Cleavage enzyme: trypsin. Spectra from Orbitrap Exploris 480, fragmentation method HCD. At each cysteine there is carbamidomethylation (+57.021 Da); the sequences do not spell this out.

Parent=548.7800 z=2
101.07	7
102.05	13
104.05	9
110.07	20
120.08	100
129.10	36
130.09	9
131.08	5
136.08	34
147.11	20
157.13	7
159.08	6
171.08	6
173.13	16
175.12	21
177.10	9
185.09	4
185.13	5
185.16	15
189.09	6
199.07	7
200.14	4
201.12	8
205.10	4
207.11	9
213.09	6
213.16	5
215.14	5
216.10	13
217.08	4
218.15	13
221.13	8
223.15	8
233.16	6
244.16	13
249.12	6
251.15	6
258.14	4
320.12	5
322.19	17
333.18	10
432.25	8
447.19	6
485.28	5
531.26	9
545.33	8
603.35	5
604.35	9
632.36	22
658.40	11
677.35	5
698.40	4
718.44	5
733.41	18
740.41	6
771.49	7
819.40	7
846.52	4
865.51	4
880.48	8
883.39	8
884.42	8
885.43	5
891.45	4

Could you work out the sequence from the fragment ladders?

Neutral mass 1095.545 Da (precursor m/z 548.7800, 2+).

Beginning at water plus a proton (19.018), read the y ions from the C-terminus:
y1 147.11: +128.09 = K
y2 218.15: +71.04 = A
y3 333.18: +115.03 = D
y4 432.25: +99.07 = V
y5 545.33: +113.08 = L/I
y6 632.36: +87.03 = S
y7 733.41: +101.05 = T
y8 880.48: +147.07 = F
From the final y ion to the full peptide (MH+): 216.07 = a gap that fits D + T, or E + S (order open)

These steps get as far as [gap 216.07]FTSLVDAK, leaving the gaps open. Leu and Ile weigh the same, so both are written L.

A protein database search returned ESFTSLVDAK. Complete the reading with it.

ES accounts for the 216.07 gap (calc. 216.075).
The whole peptide comes to 1095.545 Da, against 1095.545 measured.

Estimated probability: 0.99
Fragment assignments: y1 147.11; y2 218.15; y3 333.18; y4 432.25; y5 545.33; y6 632.36; y7 733.41; y8 880.48; b2 217.08; y1-H2O 129.10; y1-NH3 130.09; y2-H2O 200.14; y2-NH3 201.12; b2-H2O 199.07; b4-H2O 447.19; a1 102.05; a2 189.09; imm. F 120.08